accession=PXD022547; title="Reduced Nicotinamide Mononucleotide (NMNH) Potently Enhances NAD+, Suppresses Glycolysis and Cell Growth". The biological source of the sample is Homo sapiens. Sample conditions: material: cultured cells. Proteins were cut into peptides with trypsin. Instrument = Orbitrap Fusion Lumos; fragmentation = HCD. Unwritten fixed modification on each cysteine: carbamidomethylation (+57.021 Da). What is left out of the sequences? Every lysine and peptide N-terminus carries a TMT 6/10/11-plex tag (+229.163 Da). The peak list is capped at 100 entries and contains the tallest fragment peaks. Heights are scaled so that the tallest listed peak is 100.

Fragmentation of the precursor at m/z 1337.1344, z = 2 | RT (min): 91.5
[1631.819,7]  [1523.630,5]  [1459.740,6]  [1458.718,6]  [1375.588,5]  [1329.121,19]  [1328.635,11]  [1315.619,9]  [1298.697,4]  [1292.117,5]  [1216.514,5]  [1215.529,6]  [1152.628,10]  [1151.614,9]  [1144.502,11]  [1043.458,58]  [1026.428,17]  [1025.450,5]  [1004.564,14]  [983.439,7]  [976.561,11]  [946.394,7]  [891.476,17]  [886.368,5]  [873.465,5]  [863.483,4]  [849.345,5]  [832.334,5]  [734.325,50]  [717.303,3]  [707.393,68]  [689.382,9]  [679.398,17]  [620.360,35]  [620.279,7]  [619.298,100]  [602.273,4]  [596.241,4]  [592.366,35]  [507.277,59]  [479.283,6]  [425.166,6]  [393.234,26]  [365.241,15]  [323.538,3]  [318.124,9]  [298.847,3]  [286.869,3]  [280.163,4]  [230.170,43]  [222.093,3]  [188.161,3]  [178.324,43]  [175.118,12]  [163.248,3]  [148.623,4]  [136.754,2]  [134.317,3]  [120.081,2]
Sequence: YNLSPSIFFCATPPDDGNLCR
Estimated probability: 99%
Molecular formula: C115[13C]4H178N29[15N]O36S2
Monoisotopic mass: 2672.2566 Da
Precursor mass error: -0.9 ppm
Explained intensity: 81%
Bond coverage: 16 of 20
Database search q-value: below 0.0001
From protein: Sorbitol dehydrogenase (SORD, Q00796)
Protein positions: 111-131
Neutral mass: 2672.254 Da
Order not fixed by the main ion series: P5-S6, G17-C20
Labelled peaks:
| m/z | ion |
|---|---|
| 175.118 | y1 |
| 619.298 | y5 |
| 734.325 | y6 |
| 849.345 | y7 |
| 946.394 | y8 |
| 1043.458 | y9 |
| 1144.502 | y10 |
| 1215.529 | y11 |
| 1375.588 | y12 |
| 393.234 | b1 |
| 507.277 | b2 |
| 620.360 | b3 |
| 707.393 | b4 |
| 891.476 | b6 |
| 1004.564 | b7 |
| 1151.614 | b8 |
| 1298.697 | b9 |
| 1458.718 | b10 |
| 318.124 | y2-NH3 |
| 602.273 | y5-NH3 |
| 717.303 | y6-NH3 |
| 832.334 | y7-NH3 |
| 1025.450 | y9-H2O |
| 1026.428 | y9-NH3 |
| 689.382 | b4-H2O |
| 873.465 | b6-H2O |
| 365.241 | a1 |
| 479.283 | a2 |
| 592.366 | a3 |
| 679.398 | a4 |
| 863.483 | a6 |
| 976.561 | a7 |
| 1328.635 | precursor-NH3 2+ |
| 425.166 | internal PPDD |
| 120.081 | F immonium |
| 230.170 | intact tag |